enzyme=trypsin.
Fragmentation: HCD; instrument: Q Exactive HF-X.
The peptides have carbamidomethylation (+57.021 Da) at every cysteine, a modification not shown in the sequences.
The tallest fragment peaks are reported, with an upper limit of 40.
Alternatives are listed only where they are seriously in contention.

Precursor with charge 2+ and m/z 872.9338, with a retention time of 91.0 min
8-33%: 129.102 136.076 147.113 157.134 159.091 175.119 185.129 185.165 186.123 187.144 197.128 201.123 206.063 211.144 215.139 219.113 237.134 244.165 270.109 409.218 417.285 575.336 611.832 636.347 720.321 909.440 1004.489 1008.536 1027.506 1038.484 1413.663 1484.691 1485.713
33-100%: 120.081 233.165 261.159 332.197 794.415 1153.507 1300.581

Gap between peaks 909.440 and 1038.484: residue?
Measured gap 129.044 versus residue mass 129.043: a match to glutamate (E).

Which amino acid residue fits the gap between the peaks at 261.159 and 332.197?
With a residue mass of 71.037, alanine (A) matches the gap of 71.038.

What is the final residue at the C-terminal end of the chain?
Arginine, symbol R.

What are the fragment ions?
y1 +R at 175.119, y3 +SF at 409.218, y6 +GGI at 636.347, y8 +GT at 794.415, y9 +D at 909.440, y10 +E at 1038.484, y11 +D at 1153.507, y12 +F at 1300.581, y13 +L at 1413.663, y14 +A at 1484.691, b2 +IF at 261.159, b3 +A at 332.197, a2 at 233.165, internal-AL-CO at 157.134, internal-AL at 185.129, internal-IS at 201.123, internal-FA at 219.113, Imm-F at 120.081

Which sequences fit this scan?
{"IFALFDEDGTGGISFR": "high, 99%"}

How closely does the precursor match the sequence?
Referenced to the computed m/z of 872.9307, the error is +3.6 ppm.

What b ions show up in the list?
b2 and b3.

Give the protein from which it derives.
Putative: similar to centrin (Esi_0028_0053, D8LK03), residues 109 to 124.

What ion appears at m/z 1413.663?
At m/z 1413.663 the ion is y13, which denotes the last 13 residues (LFDEDGTGGISFR), charge 1+.